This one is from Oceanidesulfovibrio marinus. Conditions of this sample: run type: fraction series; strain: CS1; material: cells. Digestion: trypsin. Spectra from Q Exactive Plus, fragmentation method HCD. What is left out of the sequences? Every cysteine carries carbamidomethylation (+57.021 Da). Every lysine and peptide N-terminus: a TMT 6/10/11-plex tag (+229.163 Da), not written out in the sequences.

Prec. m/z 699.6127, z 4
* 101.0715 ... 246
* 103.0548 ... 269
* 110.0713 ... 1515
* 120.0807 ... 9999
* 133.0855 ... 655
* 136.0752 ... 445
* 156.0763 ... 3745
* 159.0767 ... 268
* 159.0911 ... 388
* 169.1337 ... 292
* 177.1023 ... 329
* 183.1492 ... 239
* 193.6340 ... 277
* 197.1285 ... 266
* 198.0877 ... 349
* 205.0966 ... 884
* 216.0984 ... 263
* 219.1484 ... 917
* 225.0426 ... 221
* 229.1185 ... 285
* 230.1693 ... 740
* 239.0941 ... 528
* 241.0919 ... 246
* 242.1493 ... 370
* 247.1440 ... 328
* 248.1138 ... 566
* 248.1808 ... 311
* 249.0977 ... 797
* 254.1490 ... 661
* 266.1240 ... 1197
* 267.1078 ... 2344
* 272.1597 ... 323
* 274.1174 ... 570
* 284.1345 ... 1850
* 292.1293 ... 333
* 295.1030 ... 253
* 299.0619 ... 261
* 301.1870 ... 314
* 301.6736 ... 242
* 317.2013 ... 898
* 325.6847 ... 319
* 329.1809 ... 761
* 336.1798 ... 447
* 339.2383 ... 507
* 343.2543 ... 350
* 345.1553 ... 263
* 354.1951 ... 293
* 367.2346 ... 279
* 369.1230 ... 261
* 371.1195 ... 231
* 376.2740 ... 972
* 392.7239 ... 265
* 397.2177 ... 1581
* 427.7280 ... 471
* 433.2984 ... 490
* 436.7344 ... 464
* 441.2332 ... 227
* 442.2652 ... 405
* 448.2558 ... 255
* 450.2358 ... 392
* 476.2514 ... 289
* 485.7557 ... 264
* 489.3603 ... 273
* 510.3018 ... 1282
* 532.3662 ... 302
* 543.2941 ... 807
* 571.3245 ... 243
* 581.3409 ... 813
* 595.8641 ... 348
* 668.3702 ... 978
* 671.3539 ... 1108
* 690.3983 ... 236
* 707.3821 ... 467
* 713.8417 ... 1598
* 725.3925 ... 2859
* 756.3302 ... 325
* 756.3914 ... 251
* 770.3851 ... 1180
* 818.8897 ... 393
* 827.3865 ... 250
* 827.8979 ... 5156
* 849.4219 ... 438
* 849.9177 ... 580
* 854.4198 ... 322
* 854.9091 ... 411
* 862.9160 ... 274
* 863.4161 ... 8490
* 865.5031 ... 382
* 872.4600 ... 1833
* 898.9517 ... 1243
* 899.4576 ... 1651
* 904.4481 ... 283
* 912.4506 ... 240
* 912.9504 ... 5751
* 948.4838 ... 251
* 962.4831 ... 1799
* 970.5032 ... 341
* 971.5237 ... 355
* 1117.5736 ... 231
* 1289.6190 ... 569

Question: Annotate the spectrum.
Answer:
imm(Q)	101.07
imm(H)	110.07
imm(F)	120.08
y1	156.08
int. SA	159.08
int. FG-CO	177.10
int. GSA-H2O	198.09
int. FG	205.10
int. GSA	216.10
int. LD	229.12
tag ion	230.17
int. QL	242.15
y4-NH3++	247.14
int. SAL-H2O	254.15
y2-H2O	266.12
y2-NH3	267.11
int. SAL	272.16
int. FGS-H2O	274.12
y2	284.13
int. FGS	292.13
b1	317.20
y6-H2O++	325.68
int. GSAL	329.18
y7-H2O++	354.20
y3	397.22
y8-H2O++	427.73
y8++	436.73
y4	510.30
b3	543.29
y11++	571.32
y5	581.34
y6	668.37
b4	671.35
y7-H2O	707.38
b11++	713.84
y7	725.39
b12++	770.39
b13-H2O++	818.89
b13++	827.90
b14-NH3++	854.91
b14++	863.42
y8	872.46
b6	899.46
b15++	912.95
b16++	962.48
b7	970.50
y9	971.52
b8	1117.57
b10	1289.62

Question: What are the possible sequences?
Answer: SPEQLDAFGDHLDAVVFGSALIQH 99%

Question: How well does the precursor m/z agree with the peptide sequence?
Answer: We calculate m/z 699.6105, so the error is +3.1 ppm.

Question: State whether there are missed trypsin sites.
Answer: No missed cleavages.

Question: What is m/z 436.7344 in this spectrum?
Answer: For m/z 436.7344, the assignment is y8++: the last 8 residues (FGSALIQH), charge 2+.